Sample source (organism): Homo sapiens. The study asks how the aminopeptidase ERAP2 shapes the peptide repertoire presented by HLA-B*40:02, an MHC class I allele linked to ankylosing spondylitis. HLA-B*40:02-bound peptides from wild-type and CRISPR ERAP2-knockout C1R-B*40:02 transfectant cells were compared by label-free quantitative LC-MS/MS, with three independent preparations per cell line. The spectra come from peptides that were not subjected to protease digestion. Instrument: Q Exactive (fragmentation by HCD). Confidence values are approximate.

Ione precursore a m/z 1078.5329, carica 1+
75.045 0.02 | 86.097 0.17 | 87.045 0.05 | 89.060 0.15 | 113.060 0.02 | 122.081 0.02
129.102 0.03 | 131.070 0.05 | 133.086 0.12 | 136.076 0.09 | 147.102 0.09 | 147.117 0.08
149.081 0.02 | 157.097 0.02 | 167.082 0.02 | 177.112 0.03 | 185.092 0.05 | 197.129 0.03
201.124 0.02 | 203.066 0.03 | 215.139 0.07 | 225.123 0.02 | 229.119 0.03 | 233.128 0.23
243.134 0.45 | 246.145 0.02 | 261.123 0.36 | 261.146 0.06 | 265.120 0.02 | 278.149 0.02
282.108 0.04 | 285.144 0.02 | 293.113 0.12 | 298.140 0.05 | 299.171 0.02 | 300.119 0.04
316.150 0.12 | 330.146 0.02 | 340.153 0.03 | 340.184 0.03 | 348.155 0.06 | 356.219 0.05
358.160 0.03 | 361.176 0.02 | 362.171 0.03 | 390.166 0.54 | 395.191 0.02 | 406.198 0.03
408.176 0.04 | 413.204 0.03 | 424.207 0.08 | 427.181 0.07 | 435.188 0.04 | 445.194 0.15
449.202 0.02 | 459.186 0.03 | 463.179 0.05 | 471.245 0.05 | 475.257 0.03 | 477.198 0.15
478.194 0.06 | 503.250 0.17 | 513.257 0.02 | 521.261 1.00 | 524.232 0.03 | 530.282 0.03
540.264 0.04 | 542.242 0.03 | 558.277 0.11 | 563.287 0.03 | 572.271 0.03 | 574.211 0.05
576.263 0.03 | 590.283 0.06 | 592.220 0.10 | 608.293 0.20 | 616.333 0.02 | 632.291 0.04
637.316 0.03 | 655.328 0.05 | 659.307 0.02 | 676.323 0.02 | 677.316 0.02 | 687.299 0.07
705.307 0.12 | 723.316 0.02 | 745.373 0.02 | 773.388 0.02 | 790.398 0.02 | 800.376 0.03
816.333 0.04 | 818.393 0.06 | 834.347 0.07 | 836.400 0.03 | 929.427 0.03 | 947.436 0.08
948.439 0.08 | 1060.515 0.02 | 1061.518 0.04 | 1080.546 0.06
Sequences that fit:
1. IEIDSPYEI [99%]
Formula: C49H75N9O18 | Backbone bonds with an ion: 7 of 8 | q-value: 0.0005 | From protein: Dolichyl-diphosphooligosaccharide--protein glycosyltransferase subunit 1 (RPN1, P04843) | Organism: Homo sapiens | Residues whose order the peaks leave open: I1-E2
Assignments:
immonium L/I: 86.10
immonium Y: 136.08
internal SP-CO: 157.10
internal SP-H2O: 167.08
internal SP: 185.09
internal ID-CO: 201.12
internal DS: 203.07
a2: 215.14
internal ID: 229.12
internal PY-CO: 233.13
b2: 243.13
internal PY: 261.12
y2: 261.15
internal YE-CO: 265.12
internal DSP-H2O: 282.11
internal YE: 293.11
internal IDS-H2O: 298.14
internal DSP: 300.12
internal IDS: 316.15
internal SPY-H2O: 330.15
internal EID-H2O: 340.15
internal SPY: 348.16
b3: 356.22
internal EID: 358.16
internal PYE: 390.17
y3-H2O: 406.20
internal IDSP: 413.20
y3: 424.21
internal EIDS: 445.19
internal DSPY: 463.18
b4: 471.25
internal SPYE: 477.20
y4-H2O: 503.25
y4: 521.26
a5: 530.28
b5-H2O: 540.26
b5: 558.28
y5-H2O: 590.28
y5: 608.29
b6-H2O: 637.32
b6: 655.33
y6-H2O: 705.31
y6: 723.32
a7: 790.40
b7-H2O: 800.38
b7: 818.39
y7: 836.40
b8-H2O: 929.43
b8: 947.44
b8 isotope: 948.44
p-H2O: 1060.52